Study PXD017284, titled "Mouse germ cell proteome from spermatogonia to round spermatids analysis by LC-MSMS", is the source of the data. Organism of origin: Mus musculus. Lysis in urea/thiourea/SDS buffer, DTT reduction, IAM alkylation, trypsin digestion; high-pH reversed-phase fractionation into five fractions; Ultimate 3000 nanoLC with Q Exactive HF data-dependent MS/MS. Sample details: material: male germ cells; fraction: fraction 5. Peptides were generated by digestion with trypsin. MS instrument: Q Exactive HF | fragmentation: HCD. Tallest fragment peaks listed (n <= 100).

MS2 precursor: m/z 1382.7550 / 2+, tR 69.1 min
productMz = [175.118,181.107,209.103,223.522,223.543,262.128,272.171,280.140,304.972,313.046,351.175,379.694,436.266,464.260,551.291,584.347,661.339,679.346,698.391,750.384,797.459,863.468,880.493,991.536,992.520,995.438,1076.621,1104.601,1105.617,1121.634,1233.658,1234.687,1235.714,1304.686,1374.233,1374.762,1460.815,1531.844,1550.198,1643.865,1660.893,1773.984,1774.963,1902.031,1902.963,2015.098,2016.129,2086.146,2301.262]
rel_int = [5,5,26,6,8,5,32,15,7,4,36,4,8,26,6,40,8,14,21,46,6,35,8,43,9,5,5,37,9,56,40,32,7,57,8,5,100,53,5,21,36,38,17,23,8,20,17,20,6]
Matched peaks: 175.118: y1, 181.107: a2, 209.103: b2, 262.128: b3-H2O, 272.171: y2, 280.140: b3, 351.175: b4, 436.266: a5, 464.260: b5, 551.291: b6, 584.347: y5, 661.339: b7-H2O, 679.346: b7, 698.391: y6, 750.384: b8, 797.459: y7, 863.468: b9, 991.536: b10, 1076.621: a11, 1104.601: b11, 1121.634: y10, 1233.658: b12, 1234.687: y23-NH3^2, 1304.686: b13, 1374.233: precursor-NH3^2, 1460.815: y13, 1531.844: y14, 1643.865: b16, 1660.893: y15, 1773.984: y16, 1902.031: y17, 2015.098: y18, 2086.146: y19, 2301.262: y21
Sequence: HAAALSQALQLEAPELPVQVNPSKPR (prob. 0.99)
Modifications: none; Monoisotopic mass: 2763.5032 Da; Precursor mass error: -2.8 ppm; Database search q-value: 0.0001; From protein: Selenoprotein H (Selenoh, Q3UQA7); Position in protein: 44-69; Protein's organism: Mus musculus; Measured neutral mass: 2763.495 Da